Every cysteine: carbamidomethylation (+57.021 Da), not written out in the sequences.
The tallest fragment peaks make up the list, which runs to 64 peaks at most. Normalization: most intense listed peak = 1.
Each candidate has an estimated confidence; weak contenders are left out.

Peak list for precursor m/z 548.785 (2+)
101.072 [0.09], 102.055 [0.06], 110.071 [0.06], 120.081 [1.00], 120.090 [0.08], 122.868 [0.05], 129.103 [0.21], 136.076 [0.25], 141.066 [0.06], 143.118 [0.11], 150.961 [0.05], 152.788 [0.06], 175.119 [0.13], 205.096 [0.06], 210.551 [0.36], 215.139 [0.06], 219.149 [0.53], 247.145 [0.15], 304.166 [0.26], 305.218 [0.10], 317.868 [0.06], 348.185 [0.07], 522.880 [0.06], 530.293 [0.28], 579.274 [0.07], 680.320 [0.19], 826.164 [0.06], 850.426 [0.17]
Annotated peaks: Imm-F = 120.081, a2+ = 219.149, b3+ = 304.166, y1-H2O+ = 129.103, y8+ = 680.320, y10+ = 850.426, b2+ = 247.145, y7+ = 579.274, y4+ = 348.185, IT internal = 215.139, FG internal = 205.096
Likeliest peptide: VFGITGSSGSGK [probable]
Theoretical neutral mass: 1095.5560 Da
Matched intensity: 59%
Backbone bonds with an ion: 5 of 11
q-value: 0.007
Protein match: Molybdopterin-guanine dinucleotide biosynthesis protein (mobB2, Q0KEG4)
Species: Cupriavidus necator
Neutral mass: 1095.555 Da

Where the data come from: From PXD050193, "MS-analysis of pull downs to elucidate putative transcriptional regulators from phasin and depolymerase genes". Organism: Cupriavidus necator H16. Sample conditions: strain: Re2058/pCB113 (derived from H16); material: promoter pull-down eluate from crude protein extract; medium: mineral salts medium with canola oil and urea; treatment: promoter DNA pull-down. Protease: trypsin. Acquired on Q Exactive HF. Fragment m/z values are singly charged equivalents where a charge could be assigned, and as recorded otherwise.